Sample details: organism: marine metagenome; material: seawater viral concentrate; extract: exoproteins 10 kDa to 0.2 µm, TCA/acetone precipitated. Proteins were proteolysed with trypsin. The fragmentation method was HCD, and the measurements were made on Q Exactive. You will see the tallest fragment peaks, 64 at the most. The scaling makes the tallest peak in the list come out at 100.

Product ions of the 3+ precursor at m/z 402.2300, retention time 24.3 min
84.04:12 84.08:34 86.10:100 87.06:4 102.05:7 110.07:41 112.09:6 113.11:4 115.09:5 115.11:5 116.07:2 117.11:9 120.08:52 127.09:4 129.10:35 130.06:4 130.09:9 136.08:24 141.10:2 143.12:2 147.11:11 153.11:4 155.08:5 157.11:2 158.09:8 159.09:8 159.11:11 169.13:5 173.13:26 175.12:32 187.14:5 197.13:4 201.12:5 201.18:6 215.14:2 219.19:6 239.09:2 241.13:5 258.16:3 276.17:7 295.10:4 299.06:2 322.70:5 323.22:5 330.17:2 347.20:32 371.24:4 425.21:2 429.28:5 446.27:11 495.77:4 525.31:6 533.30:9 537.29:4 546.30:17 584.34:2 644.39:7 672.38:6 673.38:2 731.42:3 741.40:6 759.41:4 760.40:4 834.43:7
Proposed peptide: KLLSDNSVATR via the M+1 peak
Confidence in the match: 90%
Mods: none
Molecular formula: C50H90N16O18
Monoisotopic mass: 1202.6619 Da
Share of listed intensity explained: 38%
Ions assigned:
84.04 12 unknown
84.08 34 imm(K-NH3)
86.10 100 imm(L/I)
87.06 4 imm(N)
102.05 7 unknown
110.07 41 unknown
112.09 6 imm(R-NH3)
113.11 4 unknown
115.09 5 unknown
115.11 5 unknown
116.07 2 unknown
117.11 9 unknown
120.08 52 unknown
127.09 4 unknown
129.10 35 unknown
130.06 4 unknown
130.09 9 unknown
136.08 24 unknown
141.10 2 unknown
143.12 2 unknown
147.11 11 unknown
153.11 4 unknown
155.08 5 unknown
157.11 2 y1-H2O
158.09 8 y1-NH3
159.09 8 unknown
159.11 11 unknown
169.13 5 b3-H2O(2+)
173.13 26 unknown
175.12 32 y1
187.14 5 unknown
197.13 4 unknown
201.12 5 unknown
201.18 6 unknown
215.14 2 unknown
219.19 6 unknown
239.09 2 unknown
241.13 5 unknown
258.16 3 y2-H2O
276.17 7 y2
295.10 4 unknown
299.06 2 unknown
322.70 5 unknown
323.22 5 unknown
330.17 2 y3-NH3
347.20 32 y3
371.24 4 unknown
425.21 2 y8(2+)
429.28 5 unknown
446.27 11 y4
495.77 4 unknown
525.31 6 unknown
533.30 9 y5
537.29 4 unknown
546.30 17 unknown
584.34 2 unknown
644.39 7 unknown
672.38 6 unknown
673.38 2 unknown
731.42 3 unknown
741.40 6 unknown
759.41 4 unknown
760.40 4 unknown
834.43 7 unknown